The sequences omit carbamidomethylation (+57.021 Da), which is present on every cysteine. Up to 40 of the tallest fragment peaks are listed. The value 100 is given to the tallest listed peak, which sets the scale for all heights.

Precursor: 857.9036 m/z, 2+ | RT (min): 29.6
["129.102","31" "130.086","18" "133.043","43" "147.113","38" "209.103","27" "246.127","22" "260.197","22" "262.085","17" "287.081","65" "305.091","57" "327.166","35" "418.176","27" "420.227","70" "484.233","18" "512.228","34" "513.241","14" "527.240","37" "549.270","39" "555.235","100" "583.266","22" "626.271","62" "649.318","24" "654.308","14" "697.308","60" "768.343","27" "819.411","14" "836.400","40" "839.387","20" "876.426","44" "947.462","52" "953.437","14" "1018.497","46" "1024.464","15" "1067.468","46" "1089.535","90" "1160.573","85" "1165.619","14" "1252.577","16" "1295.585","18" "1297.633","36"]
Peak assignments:
m/z 129.10: y1-H2O+
m/z 130.09: y1-NH3+
m/z 133.04: Imm-C(cam)
m/z 147.11: y1+
m/z 209.10: int HA
m/z 260.20: y2+
m/z 287.08: b2-H2O+
m/z 305.09: b2+
m/z 418.18: b3+
m/z 420.23: y3+
m/z 527.24: a4+
m/z 549.27: y4+
m/z 555.24: b4+
m/z 626.27: b5+
m/z 649.32: y13++
m/z 697.31: b6+
m/z 768.34: b7+
m/z 819.41: y7+
m/z 839.39: b8+
m/z 876.43: y8+
m/z 947.46: y9+
m/z 1018.50: y10+
m/z 1067.47: b11+
m/z 1089.54: y11+
m/z 1160.57: y12+
m/z 1295.59: b13+
m/z 1297.63: y13+
Candidates:
1. [Carbamyl]-TCLHAAAAGGNVECIK [99%]
Mods: carbamylation on the N-terminus | Formula: C69H115N23O24S2 | Monoisotopic mass: 1713.7927 Da | Mass error: -0.0 ppm | Share of listed intensity explained: 81% | Cleavages seen: 13 of 15 | Source protein: Serine/threonine-protein phosphatase 6 regulatory ankyrin repeat subunit B (ANKRD44, Q8N8A2) | Residues: 407-422 | Organism: Homo sapiens | Order taken from the database: T1-C2, G10-N11

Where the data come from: The sample is from Homo sapiens. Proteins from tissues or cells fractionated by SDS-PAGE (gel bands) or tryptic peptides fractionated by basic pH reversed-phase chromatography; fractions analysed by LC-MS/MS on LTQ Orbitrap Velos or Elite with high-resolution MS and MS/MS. Conditions of this sample: clinical group: histologically normal; time: adult; material: monocytes; extract: basic reversed-phase peptide fractionation; method: basic reversed-phase fractionation, LTQ Orbitrap Elite; fraction: 19. Proteins were proteolysed with trypsin. Dissociation method: HCD.